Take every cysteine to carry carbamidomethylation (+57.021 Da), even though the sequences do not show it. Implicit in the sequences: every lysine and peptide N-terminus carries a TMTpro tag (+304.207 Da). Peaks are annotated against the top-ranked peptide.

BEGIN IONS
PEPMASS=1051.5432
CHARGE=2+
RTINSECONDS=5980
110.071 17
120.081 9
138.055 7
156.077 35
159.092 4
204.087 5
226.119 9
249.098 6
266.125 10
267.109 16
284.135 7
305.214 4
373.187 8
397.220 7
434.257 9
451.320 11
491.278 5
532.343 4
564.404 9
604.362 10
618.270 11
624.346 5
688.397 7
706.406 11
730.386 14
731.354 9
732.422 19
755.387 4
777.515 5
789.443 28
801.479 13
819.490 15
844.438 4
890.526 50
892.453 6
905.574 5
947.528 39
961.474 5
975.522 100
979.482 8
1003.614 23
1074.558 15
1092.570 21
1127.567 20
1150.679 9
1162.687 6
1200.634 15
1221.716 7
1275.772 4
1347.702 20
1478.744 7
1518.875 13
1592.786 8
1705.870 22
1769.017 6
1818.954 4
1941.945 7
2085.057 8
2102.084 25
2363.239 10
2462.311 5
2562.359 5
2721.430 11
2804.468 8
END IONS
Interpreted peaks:
| m/z | ion |
|---|---|
| 156.077 | y1 |
| 284.135 | y2 |
| 397.220 | y3 |
| 624.346 | y5 |
| 755.387 | y6 |
| 1127.567 | y9 |
| 434.257 | b1 |
| 491.278 | b2 |
| 604.362 | b3 |
| 732.422 | b4 |
| 789.443 | b5 |
| 975.522 | b6 |
| 1200.634 | b8 |
| 1347.702 | b9 |
| 1478.744 | b10 |
| 1592.786 | b11 |
| 1705.870 | b12 |
| 1818.954 | b13 |
| 266.125 | y2-H2O |
| 267.109 | y2-NH3 |
| 947.528 | a6 |
| 2102.084 | prec |
| 226.119 | internal-PQ |
| 373.187 | internal-PQF |
| 618.270 | internal-PQFMN |
| 731.354 | internal-PQFMNL |
| 110.071 | imm(H) |
| 120.081 | imm(F) |
| 159.092 | imm(W) |
| 305.214 | cleaved tag |
Sequence: EGLQGWPQFMNLLQH
ID confidence: very high, 99%
Modifications: only the fixed ones | Error: -1.0 ppm | Matched intensity: 58% | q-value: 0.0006 | Measured neutral mass: 2101.072 Da | Order not shown by the fragments: P7-Q8

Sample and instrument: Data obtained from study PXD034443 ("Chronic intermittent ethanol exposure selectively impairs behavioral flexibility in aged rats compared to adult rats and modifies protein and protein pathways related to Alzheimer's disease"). organism=Rattus norvegicus. Sample details: material: hippocampus; time: aged (70 weeks old at start); tmt mix: ethanol gavage and water gavage rats; fraction: 13. The protease here was trypsin. The experiment used Q Exactive HF as its mass spectrometer.